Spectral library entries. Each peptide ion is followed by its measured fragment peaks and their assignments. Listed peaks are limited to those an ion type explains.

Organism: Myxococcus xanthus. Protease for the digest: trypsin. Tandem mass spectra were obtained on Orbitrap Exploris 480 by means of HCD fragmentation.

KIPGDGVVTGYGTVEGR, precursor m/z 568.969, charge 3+
270.1082, 9 internal PGD
300.6588, 5 y_6-H2O^2+
327.1293, 8 internal PGDG
334.1914, 5 b_7^2+
361.1837, 20 y_3
382.1898, 11 y_7-H2O^2+
410.7004, 6 y_8-H2O^2+
426.1975, 31 internal PGDGV
453.7565, 5 b_10-H2O^2+
460.2513, 21 y_4
461.2236, 5 y_9-H2O^2+
525.2667, 19 internal PGDGVV
561.2985, 23 y_5
600.3099, 13 y_6-H2O
618.3201, 100 y_6
639.3841, 9 a_7
667.3768, 44 b_7
723.3536, 10 y_15-H2O^2+
732.3587, 5 y_15^2+
738.4479, 5 a_8
763.3726, 5 y_7-H2O
766.4459, 24 b_8
781.3829, 31 y_7
820.3934, 10 y_8-H2O
838.4050, 49 y_8
921.4434, 11 y_9-H2O
924.5140, 23 b_10
939.4521, 43 y_9
1038.5220, 9 y_10
Match confidence: high, 99%

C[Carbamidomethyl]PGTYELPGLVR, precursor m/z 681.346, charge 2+
256.1281, 7 internal PGT
258.0902, 19 b_2
293.1125, 7 internal YE
315.1121, 36 b_3
388.1641, 7 a_4
398.1485, 10 b_4-H2O
416.1599, 23 b_4
444.2932, 6 y_4
524.3185, 6 y_5-NH3
541.3454, 100 y_5
592.3282, 14 y_11-H2O^2+
601.3323, 41 y_11^2+
654.4310, 48 y_6
672.3433, 62 parent-H2O^2+
708.2618, 7 b_6
783.4722, 64 y_7
821.3506, 8 b_7
946.5341, 92 y_8
1047.5831, 33 y_9
1086.5909, 6 y_10-H2O
1104.6044, 62 y_10
1201.6501, 9 y_11
Match confidence: high, 99%